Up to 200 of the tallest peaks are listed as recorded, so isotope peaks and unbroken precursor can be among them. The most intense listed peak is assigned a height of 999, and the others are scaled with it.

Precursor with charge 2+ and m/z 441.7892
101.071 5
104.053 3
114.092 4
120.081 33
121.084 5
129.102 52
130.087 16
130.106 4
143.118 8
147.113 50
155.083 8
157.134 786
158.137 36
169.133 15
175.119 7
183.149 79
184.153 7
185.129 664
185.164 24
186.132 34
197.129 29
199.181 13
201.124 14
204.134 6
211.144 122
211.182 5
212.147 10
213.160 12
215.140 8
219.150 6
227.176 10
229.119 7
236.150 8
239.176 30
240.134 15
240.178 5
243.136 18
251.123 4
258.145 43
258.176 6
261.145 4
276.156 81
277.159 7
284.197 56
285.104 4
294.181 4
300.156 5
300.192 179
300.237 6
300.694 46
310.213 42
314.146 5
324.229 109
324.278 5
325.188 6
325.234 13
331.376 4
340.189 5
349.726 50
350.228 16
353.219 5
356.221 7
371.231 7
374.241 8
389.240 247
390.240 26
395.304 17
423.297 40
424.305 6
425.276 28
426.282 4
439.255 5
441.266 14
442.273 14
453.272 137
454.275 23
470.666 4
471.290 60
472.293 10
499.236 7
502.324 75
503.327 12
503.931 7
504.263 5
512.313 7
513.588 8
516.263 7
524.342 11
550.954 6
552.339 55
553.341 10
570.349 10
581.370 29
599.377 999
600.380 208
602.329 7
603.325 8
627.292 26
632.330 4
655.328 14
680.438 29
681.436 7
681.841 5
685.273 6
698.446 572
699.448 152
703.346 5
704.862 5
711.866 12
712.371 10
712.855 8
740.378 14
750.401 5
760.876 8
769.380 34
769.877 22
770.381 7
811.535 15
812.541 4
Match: AIVPILEK (99%)
Formula: C42H75N9O11; Explained intensity: 88%; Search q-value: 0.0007; Observed mass: 881.564 Da; Order not shown by the fragments: none
Assignments:
mz,ion
129.102,y1-H2O
130.087,y1-NH3
130.106,y1-H2O isotope
147.113,y1
157.134,a2
158.137,a2 isotope
169.133,internal VP-CO
183.149,internal PI-CO
184.153,internal PI-CO isotope
185.129,b2
185.164,internal IV-CO
186.132,b2 isotope
197.129,internal VP
199.181,internal IL-CO
211.144,internal PI
212.147,internal PI isotope
213.160,internal IV
215.140,internal LE-CO
227.176,internal IL
243.136,internal LE
258.145,y2-H2O
276.156,y2
277.159,y2 isotope
284.197,b3
300.192,y5++
300.694,y5++ isotope
310.213,internal IVP
324.229,internal PIL
325.234,internal PIL isotope
349.726,y6++
350.228,y6++ isotope
356.221,internal ILE
371.231,y3-H2O
389.240,y3
390.240,y3 isotope
423.297,internal IVPI
424.305,internal IVPI isotope
453.272,internal PILE
454.275,internal PILE isotope
502.324,y4
503.327,y4 isotope
581.370,y5-H2O
599.377,y5
600.380,y5 isotope
680.438,y6-H2O
681.436,y6-H2O isotope
698.446,y6
699.448,y6 isotope
811.535,y7
812.541,y7 isotope

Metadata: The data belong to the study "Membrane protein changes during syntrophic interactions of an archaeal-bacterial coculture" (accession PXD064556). Species in the dataset: Nitratidesulfovibrio vulgaris str. Hildenborough and Methanococcus maripaludis S2. The proteins had been digested by trypsin. Note that the data were acquired on Orbitrap Exploris 480 with HCD fragmentation.